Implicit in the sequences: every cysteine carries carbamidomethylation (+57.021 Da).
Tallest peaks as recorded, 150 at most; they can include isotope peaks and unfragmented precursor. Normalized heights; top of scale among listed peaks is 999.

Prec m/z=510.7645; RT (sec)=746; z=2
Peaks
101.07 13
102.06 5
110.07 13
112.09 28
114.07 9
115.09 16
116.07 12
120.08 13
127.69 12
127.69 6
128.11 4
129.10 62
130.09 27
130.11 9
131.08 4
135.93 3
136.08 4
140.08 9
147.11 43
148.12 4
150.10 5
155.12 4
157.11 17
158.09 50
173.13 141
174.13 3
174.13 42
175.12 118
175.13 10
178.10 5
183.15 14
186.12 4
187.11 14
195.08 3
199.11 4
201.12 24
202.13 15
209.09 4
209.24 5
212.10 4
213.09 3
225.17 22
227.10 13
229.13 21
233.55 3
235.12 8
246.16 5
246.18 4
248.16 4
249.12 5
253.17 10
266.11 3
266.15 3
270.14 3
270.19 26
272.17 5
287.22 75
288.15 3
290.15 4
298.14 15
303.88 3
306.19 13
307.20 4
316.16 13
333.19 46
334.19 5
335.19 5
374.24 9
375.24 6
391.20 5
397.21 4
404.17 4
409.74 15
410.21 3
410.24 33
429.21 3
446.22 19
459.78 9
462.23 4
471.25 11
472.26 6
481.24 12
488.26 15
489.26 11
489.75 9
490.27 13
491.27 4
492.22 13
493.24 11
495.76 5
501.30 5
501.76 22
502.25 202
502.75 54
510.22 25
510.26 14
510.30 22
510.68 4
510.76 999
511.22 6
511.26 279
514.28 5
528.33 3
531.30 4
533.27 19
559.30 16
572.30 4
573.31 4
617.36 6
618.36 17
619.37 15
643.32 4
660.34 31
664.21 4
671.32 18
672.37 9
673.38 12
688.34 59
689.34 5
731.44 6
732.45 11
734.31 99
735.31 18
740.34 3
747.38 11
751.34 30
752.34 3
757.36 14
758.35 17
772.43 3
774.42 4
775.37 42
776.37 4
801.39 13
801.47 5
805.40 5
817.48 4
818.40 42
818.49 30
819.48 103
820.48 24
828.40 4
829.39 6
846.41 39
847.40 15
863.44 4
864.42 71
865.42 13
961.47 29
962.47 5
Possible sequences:
- RLW[Dioxidation]AESAR (prob. 90%)
Modifications: dioxidation on W3; Monoisotopic mass: 1019.5148 Da; Bond coverage: 7 of 7; Precursor neutral mass: 1019.514 Da
Fragment annotation: 175.12 = y(1); 246.16 = y(2); 333.19 = y(3); 462.23 = y(4); 533.27 = y(5); 751.34 = y(6); 864.42 = y(7); 270.19 = b(2); 488.26 = b(3); 559.30 = b(4); 688.34 = b(5); 775.37 = b(6); 846.41 = b(7); 157.11 = y(1)-H2O; 158.09 = y(1)-NH3; 229.13 = y(2)-NH3; 316.16 = y(3)-NH3; 734.31 = y(6)-NH3; 253.17 = b(2)-NH3; 671.32 = b(5)-NH3; 757.36 = b(6)-H2O; 758.35 = b(6)-NH3; 828.40 = b(7)-H2O; 829.39 = b(7)-NH3; 531.30 = a(4); 660.34 = a(5); 747.38 = a(6); 501.76 = precursor-H2O++; 502.25 = precursor-NH3++; 510.76 = precursor++; 102.06 = immonium E; 112.09 = immonium R-NH3; 502.75 = precursor-NH3++ isotope; 511.26 = precursor++ isotope; 689.34 = b(5) isotope; 735.31 = y(6)-NH3 isotope; 752.34 = y(6) isotope; 776.37 = b(6) isotope; 847.40 = b(7) isotope; 865.42 = y(7) isotope

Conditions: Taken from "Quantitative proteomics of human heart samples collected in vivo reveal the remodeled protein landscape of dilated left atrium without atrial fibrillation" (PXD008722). Sample origin: Homo sapiens. Protein cleavage by trypsin. Instrument: Q Exactive (fragmentation by HCD).